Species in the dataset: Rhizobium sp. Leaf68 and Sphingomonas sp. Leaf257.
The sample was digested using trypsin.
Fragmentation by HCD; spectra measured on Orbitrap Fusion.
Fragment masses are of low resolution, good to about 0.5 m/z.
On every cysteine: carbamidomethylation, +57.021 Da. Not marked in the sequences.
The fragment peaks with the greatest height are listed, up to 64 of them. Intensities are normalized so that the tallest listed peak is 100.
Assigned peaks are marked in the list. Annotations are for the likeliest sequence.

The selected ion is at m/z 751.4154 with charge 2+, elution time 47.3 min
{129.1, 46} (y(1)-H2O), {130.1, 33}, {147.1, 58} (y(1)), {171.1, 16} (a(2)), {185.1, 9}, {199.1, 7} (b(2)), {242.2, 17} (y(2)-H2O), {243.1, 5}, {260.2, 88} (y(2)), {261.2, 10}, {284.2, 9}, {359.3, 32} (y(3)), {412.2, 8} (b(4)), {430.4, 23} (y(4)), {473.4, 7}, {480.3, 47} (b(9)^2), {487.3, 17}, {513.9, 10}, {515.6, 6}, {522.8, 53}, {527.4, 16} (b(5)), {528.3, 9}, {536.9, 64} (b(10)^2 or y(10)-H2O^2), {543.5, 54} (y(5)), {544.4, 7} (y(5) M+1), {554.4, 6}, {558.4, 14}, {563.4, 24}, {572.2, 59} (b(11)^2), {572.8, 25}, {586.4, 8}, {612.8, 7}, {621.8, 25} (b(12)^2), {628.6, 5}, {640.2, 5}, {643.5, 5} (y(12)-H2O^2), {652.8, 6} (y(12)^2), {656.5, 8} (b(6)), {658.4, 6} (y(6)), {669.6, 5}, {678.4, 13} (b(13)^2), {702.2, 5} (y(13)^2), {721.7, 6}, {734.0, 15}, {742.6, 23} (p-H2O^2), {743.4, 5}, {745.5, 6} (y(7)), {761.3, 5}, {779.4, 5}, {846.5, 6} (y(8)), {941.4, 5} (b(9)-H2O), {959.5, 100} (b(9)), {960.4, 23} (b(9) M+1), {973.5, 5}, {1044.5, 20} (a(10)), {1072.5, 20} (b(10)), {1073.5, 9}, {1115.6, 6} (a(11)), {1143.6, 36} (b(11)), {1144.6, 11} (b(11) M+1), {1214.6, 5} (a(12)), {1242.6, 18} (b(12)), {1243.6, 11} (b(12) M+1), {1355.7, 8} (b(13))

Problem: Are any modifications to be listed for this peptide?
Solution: None to report.

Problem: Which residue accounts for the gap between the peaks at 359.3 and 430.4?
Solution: Gap 71.1: alanine (A), residue mass 71.0.

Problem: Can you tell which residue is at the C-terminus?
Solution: It is lysine (K).

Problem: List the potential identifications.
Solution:
1. VVGRDETSDLAVLK [99%]

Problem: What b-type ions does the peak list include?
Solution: b2, b4, b5, b6, b9, b10, b11, b12 and b13.

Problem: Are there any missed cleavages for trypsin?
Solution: It contains 1, located after R4.

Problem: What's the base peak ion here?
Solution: What appears at m/z 959.5 is b(9), namely the first 9 residues (VVGRDETSD), charge 1+.